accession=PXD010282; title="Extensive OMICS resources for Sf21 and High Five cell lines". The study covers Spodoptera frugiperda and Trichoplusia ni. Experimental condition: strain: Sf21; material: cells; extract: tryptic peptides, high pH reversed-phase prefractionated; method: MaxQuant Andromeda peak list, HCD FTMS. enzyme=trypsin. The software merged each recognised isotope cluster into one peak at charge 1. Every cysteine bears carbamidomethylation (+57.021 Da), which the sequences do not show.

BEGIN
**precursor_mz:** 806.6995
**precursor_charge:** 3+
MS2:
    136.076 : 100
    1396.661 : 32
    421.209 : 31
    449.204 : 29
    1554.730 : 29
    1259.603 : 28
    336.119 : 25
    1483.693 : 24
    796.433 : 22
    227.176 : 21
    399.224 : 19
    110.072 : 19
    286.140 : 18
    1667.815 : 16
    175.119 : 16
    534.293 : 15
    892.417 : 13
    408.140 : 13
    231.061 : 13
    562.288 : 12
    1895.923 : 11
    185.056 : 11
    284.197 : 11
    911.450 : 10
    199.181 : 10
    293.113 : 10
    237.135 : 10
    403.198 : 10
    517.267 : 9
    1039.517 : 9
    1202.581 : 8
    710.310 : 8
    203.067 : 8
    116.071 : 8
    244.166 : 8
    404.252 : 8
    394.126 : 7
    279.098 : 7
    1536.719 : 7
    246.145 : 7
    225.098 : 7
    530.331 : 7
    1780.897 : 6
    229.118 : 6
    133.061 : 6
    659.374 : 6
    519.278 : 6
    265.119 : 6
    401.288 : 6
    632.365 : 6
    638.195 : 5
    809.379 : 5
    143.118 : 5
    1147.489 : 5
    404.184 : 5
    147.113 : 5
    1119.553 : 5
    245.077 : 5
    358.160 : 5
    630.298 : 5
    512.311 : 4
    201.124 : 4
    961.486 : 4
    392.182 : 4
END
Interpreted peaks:
- 175.119: y1
- 401.288: y3
- 530.331: y4
- 659.374: y5
- 796.433: y6
- 911.450: y7
- 1039.517: y8
- 1202.581: y9
- 1259.603: y10
- 1396.661: y11
- 1483.693: y12
- 1554.730: y13
- 1667.815: y14
- 1780.897: y15
- 1895.923: y16
- 231.061: b2
- 394.126: b3
- 638.195: b5
- 1536.719: y13-H2O
- 203.067: a2
- 199.181: LI-CO internal
- 201.124: DL-CO internal
- 225.098: SH internal
- 227.176: LI internal
- 229.118: DL internal
- 245.077: ED internal
- 265.119: YE-CO internal
- 279.098: DY internal
- 293.113: YE internal
- 358.160: EDL internal
- 408.140: DYE internal
- 110.072: Imm-H
- 136.076: Imm-Y
Sequences that fit:
- DDYEDLIASHGYQDHEELIR (0.99)
Mods: none
Molecular formula: C104H152N28O39
Monoisotopic mass: 2417.0771 Da
Precursor mass error: -0.2 ppm
Explained intensity: 61%
Observed mass: 2417.077 Da